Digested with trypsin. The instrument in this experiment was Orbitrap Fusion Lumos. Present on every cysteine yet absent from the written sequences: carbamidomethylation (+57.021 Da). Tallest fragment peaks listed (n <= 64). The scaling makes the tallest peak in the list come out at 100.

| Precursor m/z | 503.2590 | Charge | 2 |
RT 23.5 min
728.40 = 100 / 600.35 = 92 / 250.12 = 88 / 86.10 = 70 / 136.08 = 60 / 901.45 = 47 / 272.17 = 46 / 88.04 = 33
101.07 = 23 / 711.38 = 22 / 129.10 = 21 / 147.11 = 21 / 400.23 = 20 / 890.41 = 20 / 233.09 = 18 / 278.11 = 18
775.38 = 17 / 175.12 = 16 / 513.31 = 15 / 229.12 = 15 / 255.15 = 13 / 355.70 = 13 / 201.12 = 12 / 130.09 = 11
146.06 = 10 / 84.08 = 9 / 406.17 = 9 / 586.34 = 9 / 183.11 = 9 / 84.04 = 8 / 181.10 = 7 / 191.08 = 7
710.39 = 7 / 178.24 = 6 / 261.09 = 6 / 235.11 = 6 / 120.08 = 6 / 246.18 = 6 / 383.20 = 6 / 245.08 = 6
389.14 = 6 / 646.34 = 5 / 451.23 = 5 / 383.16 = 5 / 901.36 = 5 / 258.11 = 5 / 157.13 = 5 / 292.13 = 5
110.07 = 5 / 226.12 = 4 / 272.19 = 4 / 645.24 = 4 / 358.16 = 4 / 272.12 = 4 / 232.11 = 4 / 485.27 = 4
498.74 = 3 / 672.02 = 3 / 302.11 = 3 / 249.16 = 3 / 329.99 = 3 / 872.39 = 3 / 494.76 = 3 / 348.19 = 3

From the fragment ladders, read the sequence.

The precursor m/z of 503.2590 at charge 2+ translates to a neutral mass of 1004.503 Da.

y-ion ladder, read starting at the C-terminus, from H2O plus a proton (19.018):
y1 175.12: +156.10 = R
y2 272.17: +97.05 = P
y3 400.23: +128.06 = Q
y4 513.31: +113.08 = L/I
y5 600.35: +87.04 = S
y6 728.40: +128.05 = Q
The gap from the last y ion to the whole peptide (MH+) is 277.11, which corresponds to a mass that would fit N + Y

The b ladder begins at 1.007 (a proton) and is read from the N-terminus:
b2 278.11: +277.10 = a mass that would fit N + Y
b3 406.17: +128.06 = Q

The steps fix {277.10}QSLQPR, where a mass stands for residues that they leave open. I and L are not distinguished.

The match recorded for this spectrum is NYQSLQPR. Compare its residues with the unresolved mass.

Gap 277.10 -> NY (277.106)
The peptide's calculated mass is 1004.504 Da.

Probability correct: 99%
Matched peaks: 84.04 = imm(Q-NH3) | 86.10 = imm(L/I) | 101.07 = imm(Q) | 136.08 = imm(Y) | 175.12 = y1 | 183.11 = int(SL-H2O) | 201.12 = int(SL) | 226.12 = int(QP) | 250.12 = a2 | 255.15 = y2-NH3 | 261.09 = b2-NH3 | 272.17 = y2 | 278.11 = b2 | 292.13 = int(YQ) | 355.70 = y6-H2O^2+ | 383.20 = y3-NH3 | 389.14 = b3-NH3 | 400.23 = y3 | 406.17 = b3 | 513.31 = y4 | 600.35 = y5 | 710.39 = y6-H2O | 711.38 = y6-NH3 | 728.40 = y6